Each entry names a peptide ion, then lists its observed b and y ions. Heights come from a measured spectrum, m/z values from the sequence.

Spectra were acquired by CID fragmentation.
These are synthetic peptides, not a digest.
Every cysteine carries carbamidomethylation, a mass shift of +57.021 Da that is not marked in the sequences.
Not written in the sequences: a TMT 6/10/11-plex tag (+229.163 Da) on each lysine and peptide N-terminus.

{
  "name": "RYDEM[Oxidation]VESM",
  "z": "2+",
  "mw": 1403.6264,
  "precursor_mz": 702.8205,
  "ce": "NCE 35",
  "peaks": [[584.779, 1000, "b7 2+"], [664.362, 660, "b3"], [628.295, 460, "b8 2+"], [397.206, 120, "b4 2+"], [470.723, 120, "b5 2+"], [793.404, 110, "b4"], [1168.551, 110, "b7"], [612.237, 70, "y5"], [741.279, 60, "y6"], [1039.508, 60, "b6"], [237.090, 50, "y2"], [520.258, 50, "b6 2+"], [940.440, 50, "b5"], [386.271, 40, "b1"], [366.133, 30, "y3"], [549.335, 30, "b2"], [465.201, 20, "y4"]]
}

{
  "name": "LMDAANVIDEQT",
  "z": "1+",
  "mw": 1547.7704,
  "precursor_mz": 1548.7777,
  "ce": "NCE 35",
  "peaks": [[1172.618, 1000, "b9"], [944.507, 680, "b7"], [845.439, 570, "b6"], [1429.719, 540, "b11"], [589.322, 480, "b3"], [1057.591, 460, "b8"], [1301.661, 450, "b10"], [731.396, 230, "b5"], [660.359, 160, "b4"], [474.295, 40, "b2"]]
}

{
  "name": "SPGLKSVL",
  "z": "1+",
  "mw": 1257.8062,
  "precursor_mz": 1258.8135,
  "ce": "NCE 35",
  "peaks": [[942.619, 1000, "y7"], [1127.719, 350, "b7"], [941.618, 280, "b5"], [1028.651, 220, "b6"], [675.460, 60, "y4"], [584.361, 30, "b4"], [788.544, 20, "y5"], [845.566, 20, "y6"], [471.276, 10, "b3"]]
}

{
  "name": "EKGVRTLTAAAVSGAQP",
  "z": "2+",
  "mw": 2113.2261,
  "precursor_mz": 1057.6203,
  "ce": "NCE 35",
  "peaks": [[1000.089, 1000, "b16 2+"], [936.059, 260, "b15 2+"], [778.980, 110, "b11 2+"], [828.514, 80, "b12 2+"], [872.447, 70, "y10"], [900.541, 70, "b14 2+"], [743.461, 50, "b10 2+"], [1656.021, 30, "b12"], [707.943, 20, "b9 2+"], [878.518, 20, "y16 2+"], [1242.793, 20, "b7"], [1485.915, 20, "b10"], [1871.111, 20, "b15"], [1414.878, 10, "b9"], [1556.952, 10, "b11"]]
}

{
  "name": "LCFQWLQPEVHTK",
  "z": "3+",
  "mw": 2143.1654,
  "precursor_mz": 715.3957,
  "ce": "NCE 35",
  "peaks": [[939.546, 1000, "y6"], [470.277, 680, "y6 2+"], [1205.634, 630, "b7"], [778.412, 600, "b4"], [614.382, 580, "y3"], [477.323, 490, "y2"], [964.491, 480, "b5"], [1077.575, 310, "b6"], [376.276, 200, "y1"], [683.888, 160, "y9 2+"], [834.432, 140, "b11 2+"], [884.956, 130, "b12 2+"], [307.695, 120, "y3 2+"], [503.285, 100, "b2"], [650.353, 90, "b3"], [357.229, 70, "y4 2+"], [842.493, 70, "y5"], [1067.605, 50, "y7"], [1530.798, 50, "b10"], [590.848, 40, "y8 2+"], [1431.729, 40, "b9"], [821.451, 30, "y11 2+"], [901.466, 30, "y12 2+"], [343.254, 20, "b1"], [421.750, 10, "y5 2+"], [1180.689, 10, "y8"]]
}

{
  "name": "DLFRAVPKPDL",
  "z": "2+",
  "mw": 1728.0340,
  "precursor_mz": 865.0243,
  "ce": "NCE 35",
  "peaks": [[799.477, 1000, "b10 2+"], [693.437, 380, "b8 2+"], [798.492, 260, "y5"], [692.929, 240, "y10 2+"], [832.488, 220, "b5"], [931.556, 100, "b6"], [345.197, 60, "b1"], [458.281, 60, "b2"], [636.387, 60, "y9 2+"], [741.964, 40, "b9 2+"], [1271.767, 40, "y9"], [1385.867, 40, "b8"], [701.440, 30, "y4"], [761.451, 30, "b4"], [968.598, 30, "y7"], [1384.851, 30, "y10"], [605.350, 20, "b3"], [897.561, 20, "y6"], [1028.609, 20, "b7"], [344.182, 10, "y3"], [514.808, 10, "b7 2+"], [562.853, 10, "y8 2+"], [1124.699, 10, "y8"]]
}

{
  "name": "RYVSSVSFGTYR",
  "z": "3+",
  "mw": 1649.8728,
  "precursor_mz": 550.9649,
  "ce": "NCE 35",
  "peaks": [[657.356, 1000, "b10 2+"], [338.182, 410, "y2"], [643.320, 400, "y5"], [738.888, 390, "b11 2+"], [496.251, 260, "y4"], [730.352, 220, "y6"], [504.787, 160, "b7 2+"], [175.119, 110, "y1"], [411.737, 100, "b5 2+"], [461.271, 100, "b6 2+"], [606.832, 100, "b9 2+"], [648.403, 90, "b3"], [578.322, 70, "b8 2+"], [439.230, 40, "y3"], [829.420, 40, "y7"], [322.164, 30, "y5 2+"], [368.221, 30, "b4 2+"], [386.271, 30, "b1"], [502.246, 30, "y9 2+"], [248.629, 20, "y4 2+"], [324.705, 20, "b3 2+"], [365.680, 20, "y6 2+"], [822.467, 20, "b5"], [916.452, 20, "y8"], [921.536, 20, "b6"], [1003.484, 20, "y9"], [1008.568, 20, "b7"], [193.639, 10, "b1 2+"], [275.171, 10, "b2 2+"], [633.312, 10, "y11 2+"]]
}

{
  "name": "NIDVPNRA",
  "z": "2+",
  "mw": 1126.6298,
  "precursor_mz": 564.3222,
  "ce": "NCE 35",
  "peaks": [[556.320, 1000, "y5"], [572.324, 900, "b3"], [671.347, 170, "y6"], [457.252, 130, "y4"], [519.798, 100, "b7 2+"], [344.213, 80, "b1"], [784.431, 40, "y7"], [768.445, 30, "b5"], [882.488, 20, "b6"], [392.719, 10, "y7 2+"]]
}

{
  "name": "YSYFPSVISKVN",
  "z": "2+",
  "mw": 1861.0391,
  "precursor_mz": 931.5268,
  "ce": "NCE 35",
  "peaks": [[865.500, 1000, "b11 2+"], [790.397, 670, "b4"], [1072.656, 580, "y8"], [643.329, 480, "b3"], [815.966, 470, "b10 2+"], [1073.551, 420, "b7"], [887.450, 340, "b5"], [1219.725, 190, "y9"], [789.503, 130, "y5"], [480.266, 120, "b2"], [676.419, 110, "y4"], [1186.635, 100, "b8"], [1382.788, 100, "y10"], [393.234, 90, "b1"], [888.572, 70, "y6"], [589.387, 60, "y3"], [1469.820, 60, "y11"], [975.604, 50, "y7"], [735.414, 40, "y11 2+"], [974.482, 40, "b6"], [610.366, 30, "y9 2+"], [536.832, 20, "y8 2+"], [691.898, 20, "y10 2+"], [1273.667, 20, "b9"], [488.305, 10, "y7 2+"]]
}

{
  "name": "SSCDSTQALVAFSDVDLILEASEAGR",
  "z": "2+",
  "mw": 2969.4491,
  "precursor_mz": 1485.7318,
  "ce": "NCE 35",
  "peaks": [[1058.584, 1000, "y10"], [1278.620, 860, "b10"], [1272.679, 830, "y12"], [1179.551, 770, "b9"], [1692.844, 730, "y16"], [1066.467, 650, "b8"], [1621.807, 550, "y15"], [1349.657, 530, "b11"], [679.292, 520, "b4"], [1791.912, 430, "y17"], [1052.550, 360, "y20 2+"], [1173.611, 340, "y11"], [1904.996, 330, "y18"], [1912.880, 320, "b16"], [995.430, 300, "b7"], [1698.784, 270, "b14"], [832.416, 240, "y8"], [1976.033, 220, "y19"], [1387.706, 210, "y13"], [1103.073, 200, "y21 2+"], [1327.634, 180, "y25 2+"], [1496.725, 180, "b12"], [590.289, 170, "y6"], [1284.118, 150, "y24 2+"], [719.332, 130, "y7"], [867.372, 130, "b6"], [945.500, 130, "y9"], [953.002, 130, "y18 2+"], [1204.103, 130, "y23 2+"], [1474.738, 130, "y14"], [766.324, 100, "b5"], [1797.853, 100, "b15"], [846.926, 90, "y16 2+"], [896.460, 90, "y17 2+"], [519.252, 80, "y5"], [811.407, 60, "y15 2+"], [694.357, 50, "y13 2+"], [1583.757, 40, "b13"], [737.873, 30, "y14 2+"], [1146.589, 30, "y22 2+"], [564.265, 20, "b3"], [988.520, 20, "y19 2+"]]
}

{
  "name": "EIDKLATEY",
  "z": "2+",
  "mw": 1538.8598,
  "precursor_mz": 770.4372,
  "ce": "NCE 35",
  "peaks": [[679.900, 1000, "b8 2+"], [587.324, 560, "b3"], [953.551, 470, "y6"], [564.855, 450, "b6 2+"], [615.379, 340, "b7 2+"], [529.337, 210, "b5 2+"], [472.297, 160, "b2"], [359.213, 110, "b1"], [1181.661, 100, "y8"], [1068.578, 80, "y7"], [1128.703, 40, "b6"], [944.582, 30, "b4"], [1057.666, 30, "b5"], [1229.751, 10, "b7"]]
}

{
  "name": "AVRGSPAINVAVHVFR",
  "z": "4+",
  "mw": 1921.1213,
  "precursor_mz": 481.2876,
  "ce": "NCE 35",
  "peaks": [[633.380, 1000, "b11 2+"], [548.327, 934, "b9 2+"], [558.315, 549, "y4"], [682.914, 505, "b12 2+"], [597.861, 483, "b10 2+"], [434.764, 363, "b7 2+"], [279.661, 352, "y4 2+"], [657.383, 341, "y5"], [421.256, 308, "y3"], [501.298, 297, "b13 3+"], [491.306, 264, "b8 2+"], [728.420, 198, "y6"], [583.344, 154, "b15 3+"], [508.292, 132, "y14 3+"], [322.187, 121, "y2"], [683.883, 121, "y13 2+"], [329.195, 99, "y5 2+"], [534.321, 99, "b14 3+"], [563.330, 99, "y10 2+"], [364.714, 88, "y6 2+"], [399.245, 88, "b6 2+"], [175.119, 77, "y1"], [414.248, 44, "y7 2+"], [611.856, 44, "y11 2+"], [350.719, 33, "b5 2+"], [278.692, 22, "b3 2+"], [408.240, 22, "y11 3+"], [456.258, 22, "y13 3+"], [471.269, 22, "y8 2+"], [541.314, 22, "y15 3+"], [751.444, 22, "b13 2+"], [827.489, 22, "y7"], [874.512, 22, "b15 2+"], [352.210, 11, "y9 3+"], [375.889, 11, "y10 3+"], [400.276, 11, "b2"], [437.251, 11, "y12 3+"], [527.811, 11, "y9 2+"], [868.520, 11, "b7"], [941.532, 11, "y8"]]
}

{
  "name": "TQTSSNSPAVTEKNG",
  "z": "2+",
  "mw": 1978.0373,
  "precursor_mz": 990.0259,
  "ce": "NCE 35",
  "peaks": [[952.510, 1000, "b14 2+"], [876.499, 958, "y6"], [935.463, 958, "b7"], [1044.589, 787, "y8"], [848.431, 596, "b6"], [777.430, 511, "y5"], [1202.621, 447, "b10"], [895.488, 426, "b13 2+"], [547.340, 383, "y3"], [647.356, 362, "b4"], [1419.728, 362, "y12"], [1432.712, 340, "b12"], [1303.669, 319, "b11"], [1332.696, 298, "y11"], [676.383, 277, "y4"], [1103.553, 255, "b9"], [734.388, 192, "b5"], [560.324, 170, "b3"], [459.276, 149, "b2"], [1131.621, 149, "y9"], [1245.664, 128, "y10"], [947.536, 85, "y7"], [1520.775, 85, "y13"], [331.218, 64, "b1"], [666.852, 64, "y11 2+"], [522.798, 43, "y8 2+"], [710.367, 43, "y12 2+"], [824.921, 43, "y14 2+"], [1789.970, 43, "b13"]]
}